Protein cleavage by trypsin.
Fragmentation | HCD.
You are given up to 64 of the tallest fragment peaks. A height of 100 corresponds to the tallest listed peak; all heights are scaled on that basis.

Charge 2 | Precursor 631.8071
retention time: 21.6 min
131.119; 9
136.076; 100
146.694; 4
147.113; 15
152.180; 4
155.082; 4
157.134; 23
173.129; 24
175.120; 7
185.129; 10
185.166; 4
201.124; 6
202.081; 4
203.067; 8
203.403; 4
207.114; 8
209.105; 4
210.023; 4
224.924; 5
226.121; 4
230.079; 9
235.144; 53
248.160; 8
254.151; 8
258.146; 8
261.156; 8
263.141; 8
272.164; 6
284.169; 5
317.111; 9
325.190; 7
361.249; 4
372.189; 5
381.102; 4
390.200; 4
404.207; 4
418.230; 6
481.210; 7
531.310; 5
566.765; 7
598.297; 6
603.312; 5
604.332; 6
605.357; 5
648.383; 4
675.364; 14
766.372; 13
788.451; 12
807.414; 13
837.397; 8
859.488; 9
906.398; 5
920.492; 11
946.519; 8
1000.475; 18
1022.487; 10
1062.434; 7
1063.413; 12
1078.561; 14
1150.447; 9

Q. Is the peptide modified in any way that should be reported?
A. No, nothing to report.

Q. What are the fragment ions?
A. 147.113 is y1 | 261.156 is y2 | 390.200 is y3 | 603.312 is y5 | 766.372 is y6 | 1000.475 is y8 | 263.141 is b2 | 372.189 is y3-H2O | 235.144 is a2 | 136.076 is imm Y

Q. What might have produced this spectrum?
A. YVYAYNVENK 0.99

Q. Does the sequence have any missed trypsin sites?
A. There are none.

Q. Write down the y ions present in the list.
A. y1, y2, y3, y5, y6 and y8.

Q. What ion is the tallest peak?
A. The peak at m/z 136.076 is the ion imm Y, which here means the immonium ion of tyrosine.